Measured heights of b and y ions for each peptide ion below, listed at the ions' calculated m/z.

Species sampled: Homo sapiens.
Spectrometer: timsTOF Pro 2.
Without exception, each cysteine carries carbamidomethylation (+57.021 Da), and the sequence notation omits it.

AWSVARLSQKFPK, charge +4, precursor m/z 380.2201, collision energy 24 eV
244.166|27 "y2"
258.124|39 "b2"
391.234|23 "y3"
519.329|15 "y4"
537.825|100 "y9^2"
587.359|22 "y10^2"
630.875|23 "y11^2"
647.388|26 "y5"
734.420|15 "y6"
871.478|13 "b8"
999.537|13 "b9"

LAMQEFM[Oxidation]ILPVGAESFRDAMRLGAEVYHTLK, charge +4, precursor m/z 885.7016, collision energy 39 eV
316.169|8 "b3"
444.228|100 "b4"
573.270|72 "b5"
643.864|99 "y11^2"
661.367|38 "y5"
709.385|83 "y12^2"
720.339|74 "b6"
802.417|31 "y14^2"
867.374|74 "b7"
880.467|66 "y15^2"
889.478|68 "y7"
980.458|8 "b8"
1093.542|52 "b9"
1127.539|67 "b20^2"

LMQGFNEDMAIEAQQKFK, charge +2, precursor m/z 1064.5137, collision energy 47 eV
430.212|99 "b4"
749.430|62 "y6"
820.366|44 "b7"
878.473|58 "y7"
935.393|79 "b8"
1066.433|86 "b9"
1193.635|100 "y10"

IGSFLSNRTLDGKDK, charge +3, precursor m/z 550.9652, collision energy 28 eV
258.145|7 "b3"
262.140|7 "y2"
390.235|8 "y3"
405.213|7 "b4"
447.256|11 "y4"
488.764|10 "b9^2"
545.306|23 "b10^2"
562.283|9 "y5"
567.299|14 "y10^2"
623.841|31 "y11^2"
675.367|7 "y6"
697.375|21 "y12^2"
740.891|49 "y13^2"
769.402|100 "y14^2"
976.521|3 "b9"
1133.591|7 "y10"

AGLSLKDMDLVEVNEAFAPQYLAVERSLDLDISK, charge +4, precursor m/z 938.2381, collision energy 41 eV
242.150|6 "b3"
329.182|42 "b4"
466.231|58 "b9^2"
522.773|71 "b10^2"
570.361|50 "b6"
636.829|100 "b12^2"
637.851|91 "y11^2"
673.370|65 "y12^2"
685.388|48 "b7"
686.363|62 "b13^2"
690.367|78 "y6"
743.385|48 "b14^2"
807.906|88 "b15^2"
816.428|67 "b8"
843.424|57 "b16^2"
890.483|14 "y8"
916.959|71 "b17^2"
923.999|52 "y16^2"
931.455|94 "b9"
952.477|48 "b18^2"
959.518|74 "y17^2"
1033.052|35 "y18^2"
1044.539|48 "b10"
1046.584|37 "y9"
1068.570|71 "y19^2"
1133.092|77 "y20^2"
1143.608|21 "b11"
1190.113|67 "y21^2"
1272.650|37 "b12"
1304.169|6 "y23^2"
1353.703|14 "y24^2"
1371.719|45 "b13"

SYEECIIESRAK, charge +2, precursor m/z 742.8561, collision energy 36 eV
251.103|74 "b2"
374.251|81 "y3"
380.145|100 "b3"
461.283|36 "y4"
509.188|53 "b4"
590.326|91 "y5"
669.218|79 "b5"
703.410|98 "y6"
782.303|21 "b6"
816.494|77 "y7"
895.387|73 "b7"
976.524|53 "y8"
1105.567|58 "y9"
1234.610|57 "y10"

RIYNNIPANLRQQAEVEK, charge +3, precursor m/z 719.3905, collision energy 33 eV
276.155|100 "y2"
375.224|49 "y3"
504.266|43 "y4"
547.299|49 "b4"
661.342|64 "b5"
663.375|88 "b11^2"
691.873|87 "y12^2"
727.405|90 "b12^2"
774.426|20 "b6"
891.474|64 "b15^2"
941.008|66 "b16^2"
942.516|46 "b8"
1005.529|65 "b17^2"
1453.802|90 "b12"

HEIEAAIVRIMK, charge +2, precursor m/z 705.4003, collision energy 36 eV
646.407|100 "y5"
651.310|96 "b6"
830.528|98 "y7"
1030.608|83 "y9"
1143.692|45 "y10"
1272.734|74 "y11"

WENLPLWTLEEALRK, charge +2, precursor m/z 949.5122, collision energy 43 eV
303.214|61 "y2"
316.129|86 "b2"
430.172|57 "b3"
543.256|63 "b4"
616.378|82 "y5"
640.309|100 "b5"
753.393|34 "b6"
939.472|85 "b7"
959.552|87 "y8"
1145.631|45 "y9"
1355.768|63 "y11"
1468.852|34 "y12"
1582.895|66 "y13"

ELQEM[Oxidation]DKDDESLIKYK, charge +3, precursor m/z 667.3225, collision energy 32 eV
243.134|62 "b2"
440.761|65 "y7^2"
498.274|52 "y8^2"
500.235|56 "b4"
551.355|100 "y4"
619.835|49 "y10^2"
664.439|70 "y5"
677.348|67 "y11^2"
750.866|49 "y12^2"
751.471|46 "y6"
815.387|59 "y13^2"
879.417|53 "y14^2"
1336.521|22 "b11"

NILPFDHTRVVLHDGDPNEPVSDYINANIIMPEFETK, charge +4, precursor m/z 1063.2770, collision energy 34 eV
377.203|88 "y3"
646.831|94 "y11^2"
700.366|8 "b6"
750.367|72 "y6"
881.407|56 "y7"
899.440|97 "y15^2"
994.491|72 "y8"
1107.575|74 "y9"
1162.559|77 "y20^2"
1221.618|100 "y10"
1292.656|86 "y11"
1572.263|74 "b28^2"

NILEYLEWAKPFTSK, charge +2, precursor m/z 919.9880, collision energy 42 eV
228.134|82 "b2"
470.261|78 "b4"
482.261|54 "y4"
579.314|51 "y5"
633.324|100 "b5"
707.409|91 "y6"
746.408|63 "b6"
778.446|21 "y7"
875.451|41 "b7"
964.525|78 "y8"
1061.530|27 "b8"
1093.568|88 "y9"
1132.567|41 "b9"
1206.652|56 "y10"
1260.662|92 "b10"
1369.715|38 "y11"
1498.758|79 "y12"
1611.842|29 "y13"

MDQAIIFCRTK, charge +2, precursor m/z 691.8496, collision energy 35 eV
375.133|45 "b3"
404.262|16 "y3"
446.170|81 "b4"
559.254|39 "b5"
564.292|19 "y4"
672.339|25 "b6"
711.361|100 "y5"
819.407|16 "b7"
824.445|69 "y6"
937.529|48 "y7"
979.438|2 "b8"
1008.566|38 "y8"
1135.539|6 "b9"
1136.625|31 "y9"
1236.586|11 "b10"
1251.651|7 "y10"